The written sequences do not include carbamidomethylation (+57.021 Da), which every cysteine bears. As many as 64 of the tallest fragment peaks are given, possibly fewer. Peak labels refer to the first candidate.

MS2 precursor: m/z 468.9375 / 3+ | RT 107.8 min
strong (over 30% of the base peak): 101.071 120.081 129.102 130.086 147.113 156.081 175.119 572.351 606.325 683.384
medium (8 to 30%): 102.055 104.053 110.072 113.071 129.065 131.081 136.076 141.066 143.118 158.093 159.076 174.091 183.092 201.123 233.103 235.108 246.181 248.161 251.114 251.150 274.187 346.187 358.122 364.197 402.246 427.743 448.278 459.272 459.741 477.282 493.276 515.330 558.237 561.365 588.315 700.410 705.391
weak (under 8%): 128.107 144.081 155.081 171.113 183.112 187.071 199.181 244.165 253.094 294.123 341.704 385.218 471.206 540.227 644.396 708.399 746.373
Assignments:
175.119,y1 +R
274.187,y2 +V
402.246,y3 +Q
515.330,y4 +L
572.351,y5 +G
700.410,y6 +Q
251.114,b2 +(ac)-AH
364.197,b3 +L
477.282,b4 +L
606.325,b5 +E
705.391,b6 +V
158.093,y1-17
385.218,y3-17
683.384,y6-17
233.103,b2-18
346.187,b3-18
459.272,b4-18
588.315,b5-18
493.276,b9-18^2
143.118,int(GL-28)
171.113,int(GL)
251.150,int(HL)
101.071,imm Q
102.055,imm E
110.072,imm H
Best match: (ac)-AHLLEVQGLQVR, probability 0.80
Measured neutral mass: 1403.791 Da

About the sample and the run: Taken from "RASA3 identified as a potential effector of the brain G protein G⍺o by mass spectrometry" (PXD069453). Organism of origin: Mus musculus. Sample conditions: material: whole brain lysate immunoprecipitate; treatment: anti-Gαo IP, GDP; dose: 100 µM nucleotide; extract: gel plug in-gel tryptic digest. Protease for the digest: trypsin. Note that the instrument was Q Exactive Plus.